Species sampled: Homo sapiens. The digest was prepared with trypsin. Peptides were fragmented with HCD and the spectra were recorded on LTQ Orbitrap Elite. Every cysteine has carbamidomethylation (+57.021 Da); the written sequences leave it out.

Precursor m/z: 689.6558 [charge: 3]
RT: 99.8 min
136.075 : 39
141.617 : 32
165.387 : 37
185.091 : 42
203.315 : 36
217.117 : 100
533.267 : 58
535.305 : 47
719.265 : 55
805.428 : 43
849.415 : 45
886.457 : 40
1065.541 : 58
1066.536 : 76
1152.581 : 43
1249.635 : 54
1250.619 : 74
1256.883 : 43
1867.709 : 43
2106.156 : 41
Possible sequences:
- MDATANDVPSPYEVRGFPT (confidence 90%)
Elemental formula: C90H135N23O31S
Theoretical neutral mass: 2065.9415 Da
Share of listed intensity explained: 57%
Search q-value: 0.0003
Protein: Protein disulfide-isomerase A3 (PDIA3, P30101)
Taxon: Homo sapiens
Specificity: one end was not made by the enzyme
Order not shown by the fragments: M1-D7, P11-Y12, E13-F17, P18-T19
Assigned peaks:
m/z 217.117: y(2)+
m/z 805.428: y(7)+
m/z 1065.541: y(9)+
m/z 533.267: y(9)++
m/z 1152.581: y(10)+
m/z 1249.635: y(11)+
m/z 719.265: b(7)+
m/z 185.091: internal PS
m/z 136.075: imm(Y)
m/z 1066.536: y(9)+ M+1